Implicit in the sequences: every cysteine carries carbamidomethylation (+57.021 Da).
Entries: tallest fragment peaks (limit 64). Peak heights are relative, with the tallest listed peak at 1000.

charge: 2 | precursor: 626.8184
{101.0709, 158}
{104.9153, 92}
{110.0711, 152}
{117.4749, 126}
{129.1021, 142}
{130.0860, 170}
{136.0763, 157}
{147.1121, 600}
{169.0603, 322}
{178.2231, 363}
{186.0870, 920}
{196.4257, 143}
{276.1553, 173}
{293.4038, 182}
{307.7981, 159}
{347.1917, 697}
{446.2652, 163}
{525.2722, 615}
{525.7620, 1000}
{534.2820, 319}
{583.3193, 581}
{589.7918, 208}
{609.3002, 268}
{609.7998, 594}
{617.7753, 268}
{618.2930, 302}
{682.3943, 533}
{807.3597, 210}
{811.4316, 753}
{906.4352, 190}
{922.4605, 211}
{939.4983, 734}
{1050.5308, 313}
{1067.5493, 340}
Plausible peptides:
  GQQQEVHVAEK, confident
PTMs: none
Bonds covered: 9 of 10
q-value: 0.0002
Observed mass: 1251.622 Da
Specificity: one end was not made by the enzyme
Fragment annotation:
  101.0709 imm. Q
  110.0711 imm. H
  129.1021 y1-H2O
  130.0860 y1-NH3
  147.1121 y1
  169.0603 b2-NH3
  186.0870 b2
  276.1553 y2
  347.1917 y3
  446.2652 y4
  525.2722 y9-H2O^2
  525.7620 y9-NH3^2
  534.2820 y9^2
  583.3193 y5
  589.7918 y10-NH3^2
  618.2930 precursor-NH3^2
  682.3943 y6
  807.3597 b7
  811.4316 y7
  906.4352 b8
  922.4605 y8-NH3
  939.4983 y8
  1050.5308 y9-NH3
  1067.5493 y9

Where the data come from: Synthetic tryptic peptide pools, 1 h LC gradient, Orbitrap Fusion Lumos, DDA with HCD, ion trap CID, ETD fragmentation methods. The sample: run type: standard; material: synthetic tryptic peptide pool. The spectra were recorded with HCD fragmentation. The sample consists of synthetic peptides.